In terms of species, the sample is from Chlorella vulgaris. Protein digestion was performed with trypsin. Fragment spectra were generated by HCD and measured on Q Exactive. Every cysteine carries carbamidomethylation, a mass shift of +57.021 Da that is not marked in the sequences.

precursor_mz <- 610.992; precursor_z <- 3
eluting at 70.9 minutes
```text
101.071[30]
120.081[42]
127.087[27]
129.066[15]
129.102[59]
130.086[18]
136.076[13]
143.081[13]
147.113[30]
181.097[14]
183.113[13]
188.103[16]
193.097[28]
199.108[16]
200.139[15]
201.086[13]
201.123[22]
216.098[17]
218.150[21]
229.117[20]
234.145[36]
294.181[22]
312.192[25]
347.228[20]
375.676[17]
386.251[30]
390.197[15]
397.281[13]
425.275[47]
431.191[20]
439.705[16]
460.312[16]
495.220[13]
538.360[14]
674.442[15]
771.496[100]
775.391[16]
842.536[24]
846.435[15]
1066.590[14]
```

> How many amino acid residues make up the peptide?
16 residues.

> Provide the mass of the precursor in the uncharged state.
The value is 1829.954 Da, the product of (m/z − 1.00728) and 3.

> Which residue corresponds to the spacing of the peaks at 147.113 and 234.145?
They sit 87.032 apart, and that matches serine (S) (residue mass 87.032).

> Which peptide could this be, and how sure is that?
- LDKDNM[Oxidation]QQAPTLLISK | 99%

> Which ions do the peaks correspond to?
- 147.113: y(1)
- 234.145: y(2)
- 347.228: y(3)
- 460.312: y(4)
- 674.442: y(6)
- 771.496: y(7)
- 386.251: y(7)²⁺
- 842.536: y(8)
- 229.117: b(2)
- 431.191: b(7)²⁺
- 495.220: b(8)²⁺
- 129.102: y(1)-H2O
- 130.086: y(1)-NH3
- 201.123: a(2)
- 294.181: internal PTL-H2O
- 312.192: internal PTL
- 425.275: internal PTLL
- 538.360: internal PTLLI
- 101.071: immonium Q

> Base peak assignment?
m/z: 771.496 | Ion: y(7) | Description: the last 7 residues (PTLLISK), charge 1+

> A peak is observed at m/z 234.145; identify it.
That peak, m/z 234.145, is y(2): the last 2 residues (SK), charge 1+.

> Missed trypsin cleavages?
Missed cleavage count: 1; located after K3.